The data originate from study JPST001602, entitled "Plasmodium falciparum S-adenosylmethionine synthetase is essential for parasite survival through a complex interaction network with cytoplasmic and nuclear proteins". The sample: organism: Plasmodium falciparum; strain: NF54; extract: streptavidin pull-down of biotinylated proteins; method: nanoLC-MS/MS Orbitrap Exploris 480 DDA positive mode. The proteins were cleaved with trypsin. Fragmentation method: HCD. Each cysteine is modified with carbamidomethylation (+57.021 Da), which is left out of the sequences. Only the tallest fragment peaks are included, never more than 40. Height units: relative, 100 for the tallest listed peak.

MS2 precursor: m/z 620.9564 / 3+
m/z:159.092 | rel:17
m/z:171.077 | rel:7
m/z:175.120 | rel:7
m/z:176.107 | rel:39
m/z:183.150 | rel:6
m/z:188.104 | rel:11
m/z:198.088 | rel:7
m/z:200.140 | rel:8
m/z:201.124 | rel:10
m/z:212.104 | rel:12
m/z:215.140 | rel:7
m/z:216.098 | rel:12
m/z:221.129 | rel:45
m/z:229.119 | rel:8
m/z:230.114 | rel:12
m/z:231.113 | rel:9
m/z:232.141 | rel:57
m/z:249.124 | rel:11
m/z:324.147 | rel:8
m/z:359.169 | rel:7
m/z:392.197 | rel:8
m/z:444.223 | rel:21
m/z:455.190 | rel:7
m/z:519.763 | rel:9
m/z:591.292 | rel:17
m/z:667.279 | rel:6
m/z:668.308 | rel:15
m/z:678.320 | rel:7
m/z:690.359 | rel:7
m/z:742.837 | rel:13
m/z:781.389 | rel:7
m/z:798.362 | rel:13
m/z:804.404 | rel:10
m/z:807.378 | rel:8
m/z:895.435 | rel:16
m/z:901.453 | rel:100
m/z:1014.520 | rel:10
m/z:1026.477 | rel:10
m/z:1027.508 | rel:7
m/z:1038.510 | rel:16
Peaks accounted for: 175.120 y1, 232.141 y2, 444.223 y4, 591.292 y5, 690.359 y6, 804.404 y7, 901.453 y8, 1038.510 y9, 519.763 y9²⁺, 678.320 y11²⁺, 742.837 y12²⁺, 249.124 b2, 798.362 y13-NH3²⁺, 231.113 b2-H2O, 359.169 b3-H2O, 221.129 a2, 212.104 internal PN, 230.114 internal TQ, 324.147 internal WH, 455.190 internal MWH, 159.092 Imm-W
Call: FTQEMWHPNVFPDGR
Certainty: 99%
Formula: C85H117N23O23S
Theoretical neutral mass: 1859.8413 Da
Share of listed intensity explained: 67%